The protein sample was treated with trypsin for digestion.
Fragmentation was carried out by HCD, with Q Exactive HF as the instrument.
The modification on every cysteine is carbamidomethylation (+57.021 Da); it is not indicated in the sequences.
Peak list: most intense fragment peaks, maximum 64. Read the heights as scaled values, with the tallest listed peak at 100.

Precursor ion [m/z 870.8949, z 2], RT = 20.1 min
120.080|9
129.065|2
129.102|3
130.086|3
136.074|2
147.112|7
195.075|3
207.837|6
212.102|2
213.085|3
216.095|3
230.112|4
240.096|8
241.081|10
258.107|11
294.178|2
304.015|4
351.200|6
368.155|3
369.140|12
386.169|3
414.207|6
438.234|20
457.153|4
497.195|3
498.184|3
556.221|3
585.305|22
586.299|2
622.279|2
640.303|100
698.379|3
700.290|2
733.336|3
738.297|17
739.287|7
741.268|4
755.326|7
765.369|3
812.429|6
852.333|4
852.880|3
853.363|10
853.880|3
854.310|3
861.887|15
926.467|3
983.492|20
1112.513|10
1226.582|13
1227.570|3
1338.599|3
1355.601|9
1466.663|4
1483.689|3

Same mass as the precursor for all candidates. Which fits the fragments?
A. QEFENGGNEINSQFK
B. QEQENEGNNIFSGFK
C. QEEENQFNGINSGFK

B.

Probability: 99%
Fragment matches: 585.31: y5, 983.49: y9, 438.23: y4, 861.89: precursor-H2O²⁺, 1226.58: y11, 369.14: b3-NH3, 258.11: b2, 241.08: b2-NH3, 120.08: F immonium, 1355.60: y12, 240.10: b2-H2O, 147.11: y1, 812.43: y7, 351.20: y3, 230.11: a2, 1466.66: y13-NH3, 741.27: b6-NH3, 698.38: y6, 1338.60: y12-NH3, 130.09: y1-NH3, 497.20: b4-H2O, 129.10: y1-H2O, 386.17: b3, 368.16: b3-H2O, 926.47: y8, 498.18: b4-NH3, 1483.69: y13, 733.34: y13-H2O²⁺, 294.18: y2